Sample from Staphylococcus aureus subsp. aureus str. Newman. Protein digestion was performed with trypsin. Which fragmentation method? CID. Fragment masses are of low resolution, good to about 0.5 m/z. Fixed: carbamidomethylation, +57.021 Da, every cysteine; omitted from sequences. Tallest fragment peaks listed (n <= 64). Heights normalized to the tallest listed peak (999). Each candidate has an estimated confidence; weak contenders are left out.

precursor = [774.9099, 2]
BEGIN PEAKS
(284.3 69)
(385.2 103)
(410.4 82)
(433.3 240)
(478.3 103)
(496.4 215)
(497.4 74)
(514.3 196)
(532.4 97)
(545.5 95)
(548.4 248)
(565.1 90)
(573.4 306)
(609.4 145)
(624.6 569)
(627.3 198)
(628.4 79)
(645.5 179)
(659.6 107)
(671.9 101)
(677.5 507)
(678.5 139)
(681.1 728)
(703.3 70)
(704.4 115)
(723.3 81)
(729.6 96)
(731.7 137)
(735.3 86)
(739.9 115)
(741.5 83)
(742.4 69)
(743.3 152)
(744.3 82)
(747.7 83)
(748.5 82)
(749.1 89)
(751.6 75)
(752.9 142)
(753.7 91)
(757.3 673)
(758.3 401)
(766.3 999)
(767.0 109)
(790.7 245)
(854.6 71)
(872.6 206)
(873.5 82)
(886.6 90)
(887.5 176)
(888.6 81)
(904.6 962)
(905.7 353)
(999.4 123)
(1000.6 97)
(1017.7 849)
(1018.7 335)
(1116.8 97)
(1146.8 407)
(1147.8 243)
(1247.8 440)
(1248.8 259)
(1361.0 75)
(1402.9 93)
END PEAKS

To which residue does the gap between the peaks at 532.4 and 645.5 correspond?
The residue matching the gap of 113.1 is leucine or isoleucine (L/I), residue mass 113.1.

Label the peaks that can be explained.
y4+ 433.3, y5+ 548.4, y6+ 677.5, y8+ 904.6, y9+ 1017.7, y10+ 1146.8, y11+ 1247.8, y11++ 624.6, y12+ 1361.0, y12++ 681.1, y13++ 731.7, b5+ 532.4, b6+ 645.5, b8+ 872.6, b13+ 1402.9, y8-NH3+ 887.5, y10-H2O++ 565.1, b3-H2O+ 284.3, b4-H2O+ 385.2, b5-H2O+ 514.3, b6-H2O+ 627.3, b7-H2O+ 741.5, b8-H2O+ 854.6, precursor-H2O++ 766.3, y6+ 13C 678.5, b8+ 13C 873.5, y8-NH3+ 13C 888.6, y8+ 13C 905.7, y9+ 13C 1018.7, y10+ 13C 1147.8, y11+ 13C 1248.8

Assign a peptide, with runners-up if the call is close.
#1 STLTEINIEDTKGK - firm

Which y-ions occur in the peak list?
y4, y5, y6, y8, y9, y10, y11, y12 and y13.

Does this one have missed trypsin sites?
The number of missed sites is 1: after K12.

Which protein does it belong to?
Biotin carboxyl carrier protein of acetyl-CoA carboxylase (accB, A0A0H3K8R5), residues 16 to 29.

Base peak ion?
At m/z 766.3 the ion is precursor-H2O++, which denotes the whole peptide after loss of water.